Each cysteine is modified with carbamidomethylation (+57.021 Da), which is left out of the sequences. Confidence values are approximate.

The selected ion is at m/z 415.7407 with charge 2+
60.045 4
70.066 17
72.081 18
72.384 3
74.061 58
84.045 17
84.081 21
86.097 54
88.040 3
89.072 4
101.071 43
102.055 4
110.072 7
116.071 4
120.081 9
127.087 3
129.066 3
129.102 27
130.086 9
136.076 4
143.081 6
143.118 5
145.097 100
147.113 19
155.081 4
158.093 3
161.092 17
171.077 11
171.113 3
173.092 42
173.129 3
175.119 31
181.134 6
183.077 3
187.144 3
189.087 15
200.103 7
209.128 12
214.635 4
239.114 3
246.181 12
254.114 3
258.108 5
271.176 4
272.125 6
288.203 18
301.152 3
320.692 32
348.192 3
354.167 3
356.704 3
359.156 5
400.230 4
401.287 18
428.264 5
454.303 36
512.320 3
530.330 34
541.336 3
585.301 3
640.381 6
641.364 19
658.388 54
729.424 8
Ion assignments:
mz,ion
175.119,y1 +R
288.203,y2 +L
401.287,y3 +I
530.330,y4 +E
658.388,y5 +Q
729.424,y6 +A
173.092,b2 +TA
301.152,b3 +Q
158.093,y1-NH3
271.176,y2-NH3
512.320,y4-H2O
640.381,y5-H2O
641.364,y5-NH3
320.692,y5-H2O^2+
356.704,y6-NH3^2+
155.081,b2-H2O
74.061,a1
145.097,a2
200.103,internal AQ
258.108,internal QE
84.045,immonium E-H2O
86.097,immonium L/I
101.071,immonium Q
102.055,immonium E
Shortlist:
- TAQEILR (99%)
Chemical formula: C35H63N11O12
Error: +1.3 ppm
Explained intensity: 63%
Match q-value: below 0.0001
Neutral mass: 829.467 Da
Residues the ladder does not order: none

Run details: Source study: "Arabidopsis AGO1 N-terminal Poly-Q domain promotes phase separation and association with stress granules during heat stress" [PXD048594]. The sample was sourced from Arabidopsis thaliana. Recorded for this sample: material: seedlings, GFP immunoprecipitate. Protein digestion was performed with trypsin. MS used: Q Exactive Plus.